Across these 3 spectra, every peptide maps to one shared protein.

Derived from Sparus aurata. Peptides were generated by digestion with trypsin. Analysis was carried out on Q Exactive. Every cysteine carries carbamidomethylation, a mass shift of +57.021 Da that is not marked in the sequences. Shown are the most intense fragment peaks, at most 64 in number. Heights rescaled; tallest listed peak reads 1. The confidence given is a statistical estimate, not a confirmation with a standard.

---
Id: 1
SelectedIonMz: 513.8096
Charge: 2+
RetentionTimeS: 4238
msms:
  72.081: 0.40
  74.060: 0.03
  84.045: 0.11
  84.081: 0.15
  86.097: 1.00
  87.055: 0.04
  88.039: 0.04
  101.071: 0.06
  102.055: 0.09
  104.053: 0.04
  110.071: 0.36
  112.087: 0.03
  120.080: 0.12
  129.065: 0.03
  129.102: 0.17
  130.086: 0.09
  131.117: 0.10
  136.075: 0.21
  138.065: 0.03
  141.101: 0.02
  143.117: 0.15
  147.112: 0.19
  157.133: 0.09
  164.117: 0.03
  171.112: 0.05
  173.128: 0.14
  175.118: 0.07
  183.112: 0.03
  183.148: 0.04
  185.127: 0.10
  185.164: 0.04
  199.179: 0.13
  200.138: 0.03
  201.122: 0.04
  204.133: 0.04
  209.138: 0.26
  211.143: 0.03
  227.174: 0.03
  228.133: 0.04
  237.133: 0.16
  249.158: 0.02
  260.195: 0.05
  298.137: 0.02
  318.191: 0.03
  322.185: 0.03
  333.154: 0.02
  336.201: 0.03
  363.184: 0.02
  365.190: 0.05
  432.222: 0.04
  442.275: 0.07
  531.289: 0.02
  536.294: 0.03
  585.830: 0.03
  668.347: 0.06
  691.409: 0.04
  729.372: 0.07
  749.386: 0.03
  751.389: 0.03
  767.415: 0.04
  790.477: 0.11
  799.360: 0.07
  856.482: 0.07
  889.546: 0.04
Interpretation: HVVFGQVLK
Match probability: 99%
Peak labels:
V immonium 72.081
Q-17 immonium 84.045
K-17 immonium 84.081
L/I immonium 86.097
Q immonium 101.071
H immonium 110.071
F immonium 120.080
y1-18 129.102
y1-17 130.086
y1 147.112
int(QV-28) 200.138
a2 209.138
int(QV) 228.133
b2 237.133
y2 260.195
b3-18 318.191
int(FGQ) 333.154
b3 336.201
int(VFGQ) 432.222
b6 668.347
y6 691.409
b7 767.415
y7 790.477
y8 889.546

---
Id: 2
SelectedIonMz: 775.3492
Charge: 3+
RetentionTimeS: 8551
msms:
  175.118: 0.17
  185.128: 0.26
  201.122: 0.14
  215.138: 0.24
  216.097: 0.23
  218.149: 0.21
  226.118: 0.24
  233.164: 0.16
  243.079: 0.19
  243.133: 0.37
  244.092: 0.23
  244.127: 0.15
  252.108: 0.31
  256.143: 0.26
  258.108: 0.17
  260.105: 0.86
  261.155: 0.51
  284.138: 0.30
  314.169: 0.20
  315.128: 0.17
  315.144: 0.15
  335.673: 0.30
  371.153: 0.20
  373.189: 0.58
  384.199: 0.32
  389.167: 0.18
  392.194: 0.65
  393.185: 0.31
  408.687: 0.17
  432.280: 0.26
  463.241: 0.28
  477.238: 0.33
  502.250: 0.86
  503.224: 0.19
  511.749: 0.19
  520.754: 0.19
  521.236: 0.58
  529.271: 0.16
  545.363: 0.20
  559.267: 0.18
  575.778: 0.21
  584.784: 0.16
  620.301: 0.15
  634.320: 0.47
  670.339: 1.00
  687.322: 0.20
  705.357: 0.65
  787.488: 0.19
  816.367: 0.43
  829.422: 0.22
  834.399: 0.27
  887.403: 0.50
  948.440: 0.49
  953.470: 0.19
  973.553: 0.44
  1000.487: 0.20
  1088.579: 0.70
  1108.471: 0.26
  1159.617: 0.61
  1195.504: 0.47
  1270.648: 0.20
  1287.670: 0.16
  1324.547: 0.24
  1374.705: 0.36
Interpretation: MQLWQEALESCNEALEMNK
Match probability: 99%
Peak labels:
b2-17 243.079
y2-17 244.127
b2 260.105
y2 261.155
int(EAL) 314.169
int(NEA) 315.128
b3 373.189
y3 392.194
y4-18 503.224
y4 521.236
b4 559.267
y5 634.320
b5 687.322
y6 705.357
b6 816.367
y7 834.399
b7 887.403
y8 948.440
b8 1000.487
y9 1108.471
y10 1195.504
y11 1324.547

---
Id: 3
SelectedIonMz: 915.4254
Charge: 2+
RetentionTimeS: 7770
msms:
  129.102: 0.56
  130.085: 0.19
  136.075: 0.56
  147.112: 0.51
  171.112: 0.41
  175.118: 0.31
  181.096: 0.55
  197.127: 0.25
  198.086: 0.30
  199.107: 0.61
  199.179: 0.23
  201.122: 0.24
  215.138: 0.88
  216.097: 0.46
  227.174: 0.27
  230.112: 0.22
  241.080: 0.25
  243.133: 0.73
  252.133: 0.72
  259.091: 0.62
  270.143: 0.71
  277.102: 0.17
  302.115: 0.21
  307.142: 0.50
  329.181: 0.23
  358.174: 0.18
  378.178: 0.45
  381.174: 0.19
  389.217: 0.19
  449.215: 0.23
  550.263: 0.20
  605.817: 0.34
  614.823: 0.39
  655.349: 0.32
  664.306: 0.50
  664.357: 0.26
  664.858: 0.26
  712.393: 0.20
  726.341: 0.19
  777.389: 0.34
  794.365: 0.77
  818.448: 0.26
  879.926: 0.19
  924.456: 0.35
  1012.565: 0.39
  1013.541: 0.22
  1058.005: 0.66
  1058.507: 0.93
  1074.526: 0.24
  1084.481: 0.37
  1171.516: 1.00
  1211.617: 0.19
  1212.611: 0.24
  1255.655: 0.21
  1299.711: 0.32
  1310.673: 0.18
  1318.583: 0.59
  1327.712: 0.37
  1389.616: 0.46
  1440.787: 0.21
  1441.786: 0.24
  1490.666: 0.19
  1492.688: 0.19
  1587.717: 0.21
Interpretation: LEPTAFSCFLNTAACK
Match probability: 90%
Peak labels:
y1-18 129.102
y1-17 130.085
y1 147.112
a2 215.138
b2 243.133
int(PTA-18) 252.133
int(PTA) 270.143
y2 307.142
int(LNT) 329.181
y3 378.178
y4 449.215
y5 550.263
y6 664.306
y7 777.389
y14^2+ 794.365
y8 924.456
y9 1084.481
y10 1171.516
y11 1318.583
y12 1389.616
y13 1490.666
y14 1587.717

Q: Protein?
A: Peptidyl-prolyl cis-trans isomerase D (PPID, A0A671VPQ7).

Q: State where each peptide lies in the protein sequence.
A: HVVFGQVLK (146-154), LEPTAFSCFLNTAACK (268-283), MQLWQEALESCNEALEMNK (286-304).

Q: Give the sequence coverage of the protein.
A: Residues covered: 44; residues in the protein: 372; coverage: 12%.